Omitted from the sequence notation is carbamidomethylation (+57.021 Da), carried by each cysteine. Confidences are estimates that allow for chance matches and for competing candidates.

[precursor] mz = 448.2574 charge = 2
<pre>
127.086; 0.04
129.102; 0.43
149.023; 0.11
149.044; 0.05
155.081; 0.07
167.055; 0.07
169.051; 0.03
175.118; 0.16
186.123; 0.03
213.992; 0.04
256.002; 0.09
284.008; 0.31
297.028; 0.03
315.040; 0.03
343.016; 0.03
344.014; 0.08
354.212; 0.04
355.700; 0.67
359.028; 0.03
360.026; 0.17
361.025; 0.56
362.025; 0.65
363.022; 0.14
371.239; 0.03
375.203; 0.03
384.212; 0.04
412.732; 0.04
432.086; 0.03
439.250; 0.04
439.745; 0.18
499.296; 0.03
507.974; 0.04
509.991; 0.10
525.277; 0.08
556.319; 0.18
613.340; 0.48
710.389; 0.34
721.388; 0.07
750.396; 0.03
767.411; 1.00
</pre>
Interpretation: KGPGGGAPVR (confidence 0.99)
Theoretical neutral mass: 894.5035 Da
Matched intensity: 52%
Bond coverage: 7 of 9
Taxon: Homo sapiens
Precursor neutral mass: 894.500 Da
Ion assignments: 767.41 y(9); 355.70 y(8)^2+; 613.34 y(7); 710.39 y(8); 556.32 y(6); 439.75 prec-NH3^2+; 175.12 y(1); 525.28 b(7); 155.08 int. GP; 354.21 y(3)-NH3; 439.25 prec-H2O^2+; 127.09 int. GP-CO; 384.21 y(9)^2+; 371.24 y(3); 499.30 y(5); 186.12 b(2)

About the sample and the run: In terms of species, the sample is from Homo sapiens. Digested with trypsin. Fragmentation by HCD.